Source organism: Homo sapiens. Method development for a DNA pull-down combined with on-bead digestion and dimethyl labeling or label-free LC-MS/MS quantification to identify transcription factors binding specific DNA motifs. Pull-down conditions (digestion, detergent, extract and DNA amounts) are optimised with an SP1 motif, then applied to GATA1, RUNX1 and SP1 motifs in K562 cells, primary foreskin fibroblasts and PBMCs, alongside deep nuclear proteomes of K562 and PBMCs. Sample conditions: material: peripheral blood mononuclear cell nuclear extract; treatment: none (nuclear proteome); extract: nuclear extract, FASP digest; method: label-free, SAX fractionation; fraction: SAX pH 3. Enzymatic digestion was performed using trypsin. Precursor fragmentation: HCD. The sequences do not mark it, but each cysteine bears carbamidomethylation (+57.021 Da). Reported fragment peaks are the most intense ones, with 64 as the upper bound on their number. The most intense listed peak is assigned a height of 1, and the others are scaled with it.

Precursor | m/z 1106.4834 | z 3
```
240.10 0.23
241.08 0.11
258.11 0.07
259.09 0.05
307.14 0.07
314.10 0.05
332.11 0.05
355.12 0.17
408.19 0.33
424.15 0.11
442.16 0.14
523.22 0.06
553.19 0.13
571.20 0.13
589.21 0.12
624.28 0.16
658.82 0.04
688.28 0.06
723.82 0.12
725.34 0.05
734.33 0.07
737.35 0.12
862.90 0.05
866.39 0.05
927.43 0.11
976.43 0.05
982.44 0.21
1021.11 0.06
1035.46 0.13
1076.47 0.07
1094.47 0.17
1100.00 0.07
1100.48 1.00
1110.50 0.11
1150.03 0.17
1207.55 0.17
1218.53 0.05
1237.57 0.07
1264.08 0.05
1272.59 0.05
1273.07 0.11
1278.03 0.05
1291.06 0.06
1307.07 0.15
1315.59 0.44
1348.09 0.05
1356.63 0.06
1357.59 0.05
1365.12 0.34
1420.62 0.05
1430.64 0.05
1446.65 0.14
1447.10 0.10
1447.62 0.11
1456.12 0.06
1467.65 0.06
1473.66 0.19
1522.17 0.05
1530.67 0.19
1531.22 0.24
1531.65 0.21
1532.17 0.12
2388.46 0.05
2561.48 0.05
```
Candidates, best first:
1. EQDSEVSEDTKSEEKETEENKELTDTCK (confidence 0.99)
Elemental formula: C131H213N35O63S; Calculated mass: 3316.4260 Da; Mass error: +0.7 ppm; Share of listed intensity explained: 70%; Observed mass: 3316.428 Da; Order not fixed by the main ion series: E1-Q2, S4-E5, S7-E8, T10-K11, S12-E13, K15-E16, E19-K21, C27-K28
Peak annotations: b2-H2O = 240.10; b2-NH3 = 241.08; b2 = 258.11; internal-EE = 259.09; y2 = 307.14; internal-DSE-H2O = 314.10; internal-DSE = 332.11; b3-H2O = 355.12; y3 = 408.19; b4-H2O = 442.16; y4 = 523.22; b5-H2O = 571.20; b5 = 589.21; y5 = 624.28; b6 = 688.28; y12-H2O 2+ = 725.34; y12 2+ = 734.33; y6 = 737.35; y14 2+ = 862.90; y7 = 866.39; y15 2+ = 927.43; b17 2+ = 976.43; y25 3+ = 982.44; y17 2+ = 1035.46; precursor-H2O 3+ = 1100.48; y19 2+ = 1150.03; y20 2+ = 1207.55; y10 = 1237.57; b22 2+ = 1291.06; y22-NH3 2+ = 1307.07; y22 2+ = 1315.59; y23-NH3 2+ = 1356.63; y23 2+ = 1365.12; y24-H2O 2+ = 1420.62; b25-H2O 2+ = 1446.65; b25-NH3 2+ = 1447.10; y12 = 1467.65; y26-NH3 2+ = 1522.17; y26 2+ = 1530.67